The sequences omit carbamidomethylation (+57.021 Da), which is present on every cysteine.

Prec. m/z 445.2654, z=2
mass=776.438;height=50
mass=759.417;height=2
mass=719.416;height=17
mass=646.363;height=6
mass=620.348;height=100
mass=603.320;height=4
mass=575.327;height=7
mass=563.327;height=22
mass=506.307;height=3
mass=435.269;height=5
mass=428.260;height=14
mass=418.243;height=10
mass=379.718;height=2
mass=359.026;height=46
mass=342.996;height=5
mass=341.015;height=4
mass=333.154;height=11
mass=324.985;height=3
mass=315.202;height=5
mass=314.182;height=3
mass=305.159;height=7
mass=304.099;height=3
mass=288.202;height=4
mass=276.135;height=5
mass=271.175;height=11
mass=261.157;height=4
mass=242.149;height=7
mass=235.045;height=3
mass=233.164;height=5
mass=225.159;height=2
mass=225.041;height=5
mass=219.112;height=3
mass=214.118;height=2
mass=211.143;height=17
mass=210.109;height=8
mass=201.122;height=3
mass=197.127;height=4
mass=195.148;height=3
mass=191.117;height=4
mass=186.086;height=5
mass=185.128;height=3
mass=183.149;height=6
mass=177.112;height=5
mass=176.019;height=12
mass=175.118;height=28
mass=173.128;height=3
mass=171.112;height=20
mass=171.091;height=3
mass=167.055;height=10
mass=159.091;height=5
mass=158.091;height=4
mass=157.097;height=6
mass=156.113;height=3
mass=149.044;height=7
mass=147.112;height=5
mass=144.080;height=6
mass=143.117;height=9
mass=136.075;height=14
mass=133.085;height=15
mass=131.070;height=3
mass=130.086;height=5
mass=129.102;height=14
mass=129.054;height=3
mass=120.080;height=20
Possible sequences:
- LGVGGAFIR | 99%
Modifications: none
Precursor mass error: -2.1 ppm
Share of listed intensity explained: 58%
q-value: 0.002
Observed mass: 888.516 Da
Peptide ends: one end was not made by the enzyme
Assignments:
* 175.118 = y1
* 288.202 = y2
* 435.269 = y3
* 506.307 = y4
* 563.327 = y5
* 620.348 = y6
* 719.416 = y7
* 776.438 = y8
* 171.112 = b2
* 158.091 = y1-NH3
* 271.175 = y2-NH3
* 418.243 = y3-NH3
* 603.320 = y6-NH3
* 759.417 = y8-NH3
* 143.117 = a2
* 129.102 = int(GV-CO)
* 157.097 = int(GV)
* 186.086 = int(GGA)
* 191.117 = int(AF-CO)
* 214.118 = int(GVG)
* 219.112 = int(AF)
* 233.164 = int(FI-CO)
* 261.157 = int(FI)
* 276.135 = int(GAF)
* 333.154 = int(GGAF)
* 120.080 = imm(F)

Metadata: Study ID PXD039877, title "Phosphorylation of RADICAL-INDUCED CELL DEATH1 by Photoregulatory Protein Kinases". Species: Arabidopsis thaliana. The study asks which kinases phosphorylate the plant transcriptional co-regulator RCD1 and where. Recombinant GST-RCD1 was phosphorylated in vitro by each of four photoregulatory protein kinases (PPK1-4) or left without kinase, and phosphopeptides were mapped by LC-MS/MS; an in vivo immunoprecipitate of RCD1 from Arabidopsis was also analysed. Proteolysis: trypsin. Fragmentation by HCD; spectra measured on Q Exactive HF.